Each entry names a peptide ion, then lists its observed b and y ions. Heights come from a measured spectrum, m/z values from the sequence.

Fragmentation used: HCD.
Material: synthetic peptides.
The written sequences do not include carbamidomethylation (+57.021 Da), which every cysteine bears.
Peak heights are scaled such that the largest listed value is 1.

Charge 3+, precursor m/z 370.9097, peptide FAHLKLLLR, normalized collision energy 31
175.119 (0.600) (y1)
201.147 (0.020) (y3(2+))
219.113 (0.080) (b2)
288.203 (0.720) (y2)
299.179 (0.020) (b5(2+))
356.172 (0.520) (b3)
378.279 (0.020) (y6(2+))
401.287 (0.960) (y3)
446.808 (0.460) (y7(2+))
469.256 (0.110) (b4)
482.327 (0.300) (y8(2+))
514.371 (0.790) (y4)
597.351 (0.030) (b5)
642.466 (0.980) (y5)
710.435 (0.020) (b6)
755.550 (1.000) (y6)

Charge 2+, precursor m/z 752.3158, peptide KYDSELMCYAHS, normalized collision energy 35
243.109 (1.000) (y2)
292.166 (0.125) (b2)
314.146 (0.344) (y3)
407.193 (0.156) (b3)
477.209 (0.125) (y4)
494.225 (0.094) (b4)
623.267 (0.094) (b5)
637.240 (0.344) (y5)
736.351 (0.094) (b6)
768.280 (0.156) (y6)
867.392 (0.219) (b7)
881.364 (0.156) (y7)
1097.439 (0.094) (y9)
1212.466 (0.094) (y10)
1375.529 (0.125) (y11)

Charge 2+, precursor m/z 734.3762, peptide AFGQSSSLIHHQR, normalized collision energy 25
175.119 (0.180) (y1)
219.113 (0.240) (b2)
276.134 (0.080) (b3)
303.178 (0.370) (y2)
404.193 (0.140) (b4)
440.236 (0.650) (y3)
489.267 (0.030) (y8(2+))
491.225 (0.110) (b5)
532.783 (0.130) (y9(2+))
577.295 (0.990) (y4)
578.257 (0.030) (b6)
596.813 (0.120) (y10(2+))
625.323 (1.000) (y11(2+))
665.289 (0.040) (b7)
690.379 (0.350) (y5)
698.858 (0.360) (y12(2+))
778.373 (0.130) (b8)
803.464 (0.170) (y6)
890.495 (0.270) (y7)
891.457 (0.130) (b9)
977.528 (0.340) (y8)
1028.516 (0.380) (b10)
1064.560 (0.510) (y9)
1165.575 (0.210) (b11)
1192.618 (0.020) (y10)
1249.640 (0.190) (y11)
1293.633 (0.120) (b12)

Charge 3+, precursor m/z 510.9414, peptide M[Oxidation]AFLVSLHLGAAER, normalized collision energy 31
175.119 (0.120) (y1)
219.080 (0.360) (b2)
366.148 (0.290) (b3)
375.199 (0.060) (y3)
377.204 (0.530) (y7(2+))
433.746 (0.100) (y8(2+))
446.236 (0.060) (y4)
458.241 (0.030) (b8(2+))
477.262 (0.500) (y9(2+))
479.232 (0.030) (b4)
503.257 (1.000) (y5)
526.796 (0.690) (y10(2+))
583.338 (0.670) (y11(2+))
616.341 (0.740) (y6)
656.872 (0.550) (y12(2+))
692.391 (0.160) (y13(2+))
753.400 (0.440) (y7)
866.484 (0.100) (y8)
953.516 (0.400) (y9)
1052.585 (0.120) (y10)

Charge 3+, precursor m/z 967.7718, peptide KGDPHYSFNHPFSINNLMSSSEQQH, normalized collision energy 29
156.077 (1.000) (y1)
284.135 (0.135) (y2)
301.151 (0.811) (b3)
393.182 (0.027) (b7(2+))
412.194 (0.095) (y3)
535.262 (0.149) (b5)
541.237 (0.054) (y4)
592.268 (0.297) (b10(2+))
628.269 (0.135) (y5)
640.794 (0.068) (b11(2+))
698.326 (0.122) (b6)
714.328 (0.270) (b12(2+))
715.301 (0.162) (y6)
757.844 (0.189) (b13(2+))
802.333 (0.446) (y7)
814.386 (0.081) (b14(2+))
859.894 (0.270) (y15(2+))
871.408 (0.230) (b15(2+))
928.423 (0.338) (y16(2+))
932.426 (0.054) (b8)
933.373 (0.419) (y8)
984.971 (0.392) (b17(2+))
1046.469 (0.378) (b9)
1050.491 (0.203) (b18(2+))
1094.007 (0.054) (b19(2+))
1102.495 (0.095) (y19(2+))
1160.500 (0.122) (y10)
1183.528 (0.500) (b10)
1184.027 (0.068) (y20(2+))
1245.561 (0.108) (b22(2+))
1274.543 (0.162) (y11)
1301.082 (0.203) (y22(2+))
1309.590 (0.068) (b23(2+))
1373.619 (0.054) (b24(2+))

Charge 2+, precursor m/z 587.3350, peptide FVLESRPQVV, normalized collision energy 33
118.086 (0.040) (y1)
217.155 (0.060) (y2)
247.144 (0.750) (b2)
360.228 (0.060) (b3)
442.266 (0.060) (y4)
464.267 (0.020) (y8(2+))
479.261 (0.020) (b8(2+))
489.271 (0.010) (b4)
598.367 (0.030) (y5)
685.399 (0.330) (y6)
732.404 (0.050) (b6)
814.442 (0.370) (y7)
927.526 (1.000) (y8)
957.515 (0.050) (b8)
1026.594 (0.050) (y9)

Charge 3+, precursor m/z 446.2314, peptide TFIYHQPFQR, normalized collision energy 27
175.119 (0.090) (y1)
249.123 (0.290) (b2)
274.153 (0.080) (y4(2+))
303.178 (0.050) (y2)
338.182 (0.020) (y5(2+))
362.207 (0.020) (b3)
406.712 (0.660) (y6(2+))
450.246 (0.060) (y3)
488.243 (0.500) (y7(2+))
544.785 (0.740) (y8(2+))
547.299 (1.000) (y4)
618.320 (0.290) (y9(2+))
675.357 (0.460) (y5)
812.416 (0.260) (y6)
975.480 (0.080) (y7)

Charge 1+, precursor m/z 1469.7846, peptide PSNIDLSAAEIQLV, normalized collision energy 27
412.219 (0.230) (b4)
527.246 (0.630) (b5)
640.330 (0.360) (b6)
727.362 (0.300) (b7)
798.399 (0.210) (b8)
869.436 (0.430) (b9)
998.479 (1.000) (b10)
1111.563 (0.720) (b11)
1239.622 (0.380) (b12)
1352.706 (0.430) (b13)

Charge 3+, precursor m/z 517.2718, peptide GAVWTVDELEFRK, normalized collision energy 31
129.066 (0.110) (b2)
147.113 (0.060) (y1)
228.134 (0.140) (b3)
303.214 (0.030) (y2)
346.708 (0.020) (y5(2+))
411.229 (0.050) (y6(2+))
414.214 (0.040) (b4)
450.282 (0.150) (y3)
468.743 (0.120) (y7(2+))
515.261 (0.030) (b5)
518.277 (0.220) (y8(2+))
568.801 (0.850) (y9(2+))
579.325 (0.180) (y4)
661.841 (1.000) (y10(2+))
692.409 (0.180) (y5)
711.375 (0.170) (y11(2+))
821.452 (0.180) (y6)
936.479 (0.540) (y7)
1035.547 (0.310) (y8)
1136.595 (0.220) (y9)

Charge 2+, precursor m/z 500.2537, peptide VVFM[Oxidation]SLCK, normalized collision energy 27
147.113 (0.030) (y1)
199.144 (0.330) (b2)
307.143 (0.100) (y2)
346.213 (0.020) (b3)
401.185 (0.300) (y6(2+))
420.228 (0.030) (y3)
450.720 (0.060) (y7(2+))
507.260 (0.160) (y4)
654.295 (0.150) (y5)
801.363 (1.000) (y6)
900.432 (0.140) (y7)

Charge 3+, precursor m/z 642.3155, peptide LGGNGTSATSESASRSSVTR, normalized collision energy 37
171.113 (0.200) (b2)
175.119 (0.120) (y1)
228.134 (0.100) (b3)
475.754 (0.110) (y9(2+))
583.792 (0.260) (y11(2+))
634.315 (0.400) (y12(2+))
669.834 (0.500) (y13(2+))
713.350 (1.000) (y14(2+))
763.874 (0.400) (y15(2+))
792.385 (0.570) (y16(2+))
849.406 (0.180) (y17(2+))
877.917 (0.220) (y18(2+))
906.428 (0.640) (y19(2+))

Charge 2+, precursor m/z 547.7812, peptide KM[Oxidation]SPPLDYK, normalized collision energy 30
147.113 (0.230) (y1)
276.138 (0.130) (b2)
279.141 (0.020) (b5(2+))
310.176 (1.000) (y2)
363.170 (0.070) (b3)
366.700 (0.020) (y6(2+))
393.197 (0.010) (b7(2+))
425.203 (0.080) (y3)
474.728 (0.020) (b8(2+))
483.734 (0.020) (y8(2+))
635.340 (0.090) (y5)
670.359 (0.040) (b6)
732.393 (0.450) (y6)
785.386 (0.480) (b7)
819.425 (0.530) (y7)
948.450 (0.090) (b8)
966.460 (0.280) (y8)

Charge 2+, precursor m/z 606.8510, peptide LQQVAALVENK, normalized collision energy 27
147.113 (0.222) (y1)
242.150 (0.722) (b2)
261.156 (0.111) (y2)
370.208 (0.333) (b3)
390.198 (0.111) (y3)
469.277 (0.111) (b4)
489.267 (0.278) (y4)
550.309 (0.056) (y10(2+))
602.351 (0.167) (y5)
673.388 (0.222) (y6)
744.425 (0.556) (y7)
843.493 (0.556) (y8)
971.552 (1.000) (y9)

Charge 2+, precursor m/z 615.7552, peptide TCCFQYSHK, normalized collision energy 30
147.113 (0.140) (y1)
262.086 (0.470) (b2)
284.172 (0.140) (y2)
371.204 (0.200) (y3)
422.116 (0.110) (b3)
485.216 (0.070) (y7(2+))
534.267 (0.270) (y4)
565.231 (0.400) (y8(2+))
662.326 (0.180) (y5)
809.394 (0.410) (y6)
969.425 (1.000) (y7)
1129.455 (0.030) (y8)